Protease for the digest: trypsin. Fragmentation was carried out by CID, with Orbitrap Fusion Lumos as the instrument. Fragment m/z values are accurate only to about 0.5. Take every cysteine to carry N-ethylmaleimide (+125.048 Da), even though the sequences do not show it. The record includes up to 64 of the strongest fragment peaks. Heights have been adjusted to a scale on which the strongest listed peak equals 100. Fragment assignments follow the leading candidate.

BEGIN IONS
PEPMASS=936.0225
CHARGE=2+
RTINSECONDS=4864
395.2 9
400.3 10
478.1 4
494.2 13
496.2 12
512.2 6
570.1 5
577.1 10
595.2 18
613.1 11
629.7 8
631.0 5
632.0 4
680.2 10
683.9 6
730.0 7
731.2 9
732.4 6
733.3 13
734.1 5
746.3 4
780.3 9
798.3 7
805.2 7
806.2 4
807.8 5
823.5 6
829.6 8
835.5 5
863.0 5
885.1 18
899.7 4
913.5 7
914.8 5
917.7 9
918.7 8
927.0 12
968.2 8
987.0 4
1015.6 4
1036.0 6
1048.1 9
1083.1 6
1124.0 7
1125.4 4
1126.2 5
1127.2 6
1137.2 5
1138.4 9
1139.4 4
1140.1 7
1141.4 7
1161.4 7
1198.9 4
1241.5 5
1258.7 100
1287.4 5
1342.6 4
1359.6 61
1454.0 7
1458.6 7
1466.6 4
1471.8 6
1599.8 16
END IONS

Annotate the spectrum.
y3 +QPR 400.3
y5 +GI 570.1
y7 +NN 798.3
y8 +S 885.1
y9 +Y 1048.1
y10 +L 1161.4
y11 +P 1258.7
y11 2+ 629.7
y12 +T 1359.6
y12 2+ 680.2
y13 +V 1458.6
b5 512.2
b6 +T 613.1
b8 +PL 823.5
b14 1471.8
b15 +Q 1599.8
y4-NH3 496.2
y11-NH3 1241.5
y12-NH3 1342.6
b4-H2O 395.2
b5-H2O 494.2
b6-H2O 595.2
y7-H2O or y14 2+ 780.3
prec-H2O 2+ 927.0

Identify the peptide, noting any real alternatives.
LVVTVTPLYSNNGIQPR - 99%

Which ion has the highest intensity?
The ion y11 accounts for m/z 1258.7: the last 11 residues (PLYSNNGIQPR), charge 1+.